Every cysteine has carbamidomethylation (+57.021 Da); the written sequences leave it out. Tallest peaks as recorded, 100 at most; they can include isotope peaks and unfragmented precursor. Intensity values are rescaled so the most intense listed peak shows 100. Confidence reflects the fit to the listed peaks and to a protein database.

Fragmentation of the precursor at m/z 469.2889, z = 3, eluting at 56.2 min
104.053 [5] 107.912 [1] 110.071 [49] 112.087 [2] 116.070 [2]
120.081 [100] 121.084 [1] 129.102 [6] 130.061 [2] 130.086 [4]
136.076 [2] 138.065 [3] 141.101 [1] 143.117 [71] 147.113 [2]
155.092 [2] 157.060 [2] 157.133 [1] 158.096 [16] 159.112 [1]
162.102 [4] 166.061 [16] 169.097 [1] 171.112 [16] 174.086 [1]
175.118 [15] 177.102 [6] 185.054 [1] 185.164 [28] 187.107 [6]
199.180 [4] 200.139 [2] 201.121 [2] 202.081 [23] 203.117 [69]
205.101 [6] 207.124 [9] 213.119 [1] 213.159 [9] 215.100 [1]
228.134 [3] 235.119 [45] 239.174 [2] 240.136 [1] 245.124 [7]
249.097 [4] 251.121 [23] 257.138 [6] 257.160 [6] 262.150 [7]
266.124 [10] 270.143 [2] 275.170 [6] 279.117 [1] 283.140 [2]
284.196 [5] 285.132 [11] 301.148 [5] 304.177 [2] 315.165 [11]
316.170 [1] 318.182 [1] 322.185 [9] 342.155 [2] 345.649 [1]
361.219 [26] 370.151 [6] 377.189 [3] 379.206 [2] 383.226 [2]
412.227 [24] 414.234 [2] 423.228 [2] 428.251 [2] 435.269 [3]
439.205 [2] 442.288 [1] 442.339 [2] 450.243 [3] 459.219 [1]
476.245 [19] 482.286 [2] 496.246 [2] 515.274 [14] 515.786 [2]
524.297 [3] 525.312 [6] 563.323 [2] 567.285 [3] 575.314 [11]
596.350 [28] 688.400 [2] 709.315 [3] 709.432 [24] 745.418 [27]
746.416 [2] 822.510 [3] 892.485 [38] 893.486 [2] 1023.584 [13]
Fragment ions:
* 147.113 = y1
* 275.170 = y2
* 412.227 = y3
* 525.312 = y4
* 596.350 = y5
* 709.432 = y6
* 822.510 = y7
* 1023.584 = y9
* 171.112 = b2
* 284.196 = b3
* 129.102 = y1-18
* 130.086 = y1-17
* 257.160 = y2-18
* 143.117 = a2
* 283.140 = int(VSN-18)
* 301.148 = int(VSN)
* 315.165 = int(SNL)
* 322.185 = int(AIH)
* 379.206 = int(IHQ)
* 414.234 = int(LVSN)
* 428.251 = int(SNLI)
* 435.269 = int(IAIH)
* 450.243 = int(AIHQ)
* 110.071 = imm(H)
* 316.170 = int(SNL) isotope
ID: GLLVSNLIAIHQK
Estimated confidence: secure
Modifications: none | Elemental formula: C64H112N18O17 | Theoretical neutral mass: 1404.8453 Da | Precursor mass error: -0.3 ppm | Source protein: UPF0597 protein HMPREF9195_02031 (HMPREF9195_02031, A0AA87TFR5) | Measured neutral mass: 1404.845 Da | Stretches of unproven order: G1-L2, S5-N6
Apparently also in the isolation window: FMPHFGIVDVSR/3 at m/z 468.91, with y1 175.118, y2 262.150, b2 279.117, y3 361.219, y4 476.245, y5 575.314, y6 688.400, y7 745.418, y8 892.485

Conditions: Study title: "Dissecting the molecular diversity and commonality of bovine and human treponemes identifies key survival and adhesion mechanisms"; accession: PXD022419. Proteins were subjected to digestion with trypsin. Note that the instrument was Q Exactive.